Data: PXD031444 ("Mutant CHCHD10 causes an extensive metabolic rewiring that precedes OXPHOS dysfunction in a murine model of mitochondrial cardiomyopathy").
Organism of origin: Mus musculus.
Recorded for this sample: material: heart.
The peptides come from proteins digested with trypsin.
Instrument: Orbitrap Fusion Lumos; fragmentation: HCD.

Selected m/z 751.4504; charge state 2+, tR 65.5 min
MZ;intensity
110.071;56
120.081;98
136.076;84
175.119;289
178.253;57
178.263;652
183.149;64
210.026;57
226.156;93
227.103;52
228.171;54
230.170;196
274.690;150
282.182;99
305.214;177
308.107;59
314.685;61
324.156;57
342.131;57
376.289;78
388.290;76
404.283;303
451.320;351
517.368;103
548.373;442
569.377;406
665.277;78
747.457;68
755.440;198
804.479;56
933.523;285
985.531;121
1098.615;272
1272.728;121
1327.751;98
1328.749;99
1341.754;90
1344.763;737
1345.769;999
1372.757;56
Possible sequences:
1. [TMTpro]-VLTEGEPLALR (almost certain)
Modifications: a TMTpro tag on the N-terminus | Theoretical neutral mass: 1500.8836 Da | Mass error: +1.7 ppm | Bonds covered: 6 of 10 | From protein: High affinity immunoglobulin gamma Fc receptor I (Fcgr1, P26151) | Position in protein: 123-133 | Species: Mus musculus | Precursor neutral mass: 1500.886 Da
Identified fragments:
  175.119 y1+
  282.182 internal PLA
  305.214 tag ion
  376.289 a1+
  404.283 b1+
  517.368 b2+
  569.377 y5+
  747.457 b4+
  755.440 y7+
  804.479 b5+
  933.523 b6+
  985.531 y9+
  1098.615 y10+